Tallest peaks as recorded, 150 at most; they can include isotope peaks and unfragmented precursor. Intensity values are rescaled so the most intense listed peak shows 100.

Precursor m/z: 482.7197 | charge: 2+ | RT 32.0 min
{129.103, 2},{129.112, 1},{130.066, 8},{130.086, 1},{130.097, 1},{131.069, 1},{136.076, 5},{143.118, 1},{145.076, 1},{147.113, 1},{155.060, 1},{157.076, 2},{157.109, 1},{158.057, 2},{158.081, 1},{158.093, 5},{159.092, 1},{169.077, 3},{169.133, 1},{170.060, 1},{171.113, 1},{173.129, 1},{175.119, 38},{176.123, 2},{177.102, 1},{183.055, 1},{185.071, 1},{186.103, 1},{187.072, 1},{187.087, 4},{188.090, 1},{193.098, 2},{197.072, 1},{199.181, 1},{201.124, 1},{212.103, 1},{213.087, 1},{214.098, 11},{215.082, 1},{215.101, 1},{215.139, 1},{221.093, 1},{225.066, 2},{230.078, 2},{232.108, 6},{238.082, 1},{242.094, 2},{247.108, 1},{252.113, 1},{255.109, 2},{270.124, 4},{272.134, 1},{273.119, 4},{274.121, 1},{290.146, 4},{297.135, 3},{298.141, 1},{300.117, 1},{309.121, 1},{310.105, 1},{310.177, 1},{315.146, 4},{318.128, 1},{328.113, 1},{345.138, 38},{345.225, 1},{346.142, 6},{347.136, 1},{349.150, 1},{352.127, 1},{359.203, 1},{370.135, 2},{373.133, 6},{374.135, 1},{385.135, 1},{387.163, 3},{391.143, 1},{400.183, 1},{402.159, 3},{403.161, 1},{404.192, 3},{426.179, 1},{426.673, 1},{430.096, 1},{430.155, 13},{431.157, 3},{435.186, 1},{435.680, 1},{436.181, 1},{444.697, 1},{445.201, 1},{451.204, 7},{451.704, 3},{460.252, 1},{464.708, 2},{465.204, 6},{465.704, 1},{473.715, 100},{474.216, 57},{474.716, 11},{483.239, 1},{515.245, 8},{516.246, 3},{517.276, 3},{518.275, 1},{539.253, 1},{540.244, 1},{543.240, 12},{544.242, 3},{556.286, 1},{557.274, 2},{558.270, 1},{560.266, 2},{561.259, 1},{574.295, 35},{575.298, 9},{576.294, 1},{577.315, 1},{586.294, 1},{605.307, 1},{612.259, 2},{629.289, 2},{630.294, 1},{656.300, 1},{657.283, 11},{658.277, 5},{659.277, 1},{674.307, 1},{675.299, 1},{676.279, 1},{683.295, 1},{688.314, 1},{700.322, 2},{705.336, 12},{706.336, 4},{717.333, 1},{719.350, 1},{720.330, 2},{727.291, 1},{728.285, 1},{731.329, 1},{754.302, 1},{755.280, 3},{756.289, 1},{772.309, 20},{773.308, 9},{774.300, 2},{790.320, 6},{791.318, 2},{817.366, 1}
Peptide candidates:
1. [+57.0215]-W[+15.9949]MGLNDR (confidence 80%)
2. [+57.0215]-WM[+15.9949]GLNDR (confidence 10%)
Positional isomers that this scan does not fully resolve.
Precursor neutral mass: 963.425 Da
Ion assignments for the leading candidate: 175.119 (y1), 290.146 (y2), 404.192 (y3), 517.276 (y4), 574.295 (y5), 705.336 (y6), 391.143 (b2), 675.299 (b5), 790.320 (b6), 157.109 (y1-H2O), 158.093 (y1-NH3), 272.134 (y2-H2O), 273.119 (y2-NH3), 387.163 (y3-NH3), 556.286 (y5-H2O), 557.274 (y5-NH3), 688.314 (y6-NH3), 373.133 (b2-H2O), 430.155 (b3-H2O), 543.240 (b4-H2O), 657.283 (b5-H2O), 772.309 (b6-H2O), 232.108 (a1), 473.715 (prec-H2O²⁺), 143.118 (int(GL-CO)), 171.113 (int(GL)), 230.078 (int(ND)), 400.183 (int(GLND)), 159.092 (imm. W), 176.123 (y1 iso1), 274.121 (y2-NH3 iso1), 374.135 (b2-H2O iso1), 431.157 (b3-H2O iso1), 474.216 (prec-H2O²⁺ iso1), 474.716 (prec-H2O²⁺ iso2), 518.275 (y4 iso1), 544.242 (b4-H2O iso1), 575.298 (y5 iso1), 706.336 (y6 iso1), 773.308 (b6-H2O iso1), 791.318 (b6 iso1)

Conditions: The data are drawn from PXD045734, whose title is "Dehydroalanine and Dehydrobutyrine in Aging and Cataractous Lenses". The sample material stems from Homo sapiens. Digested with trypsin. The measurements used Q Exactive as the mass spectrometer and HCD for fragmentation.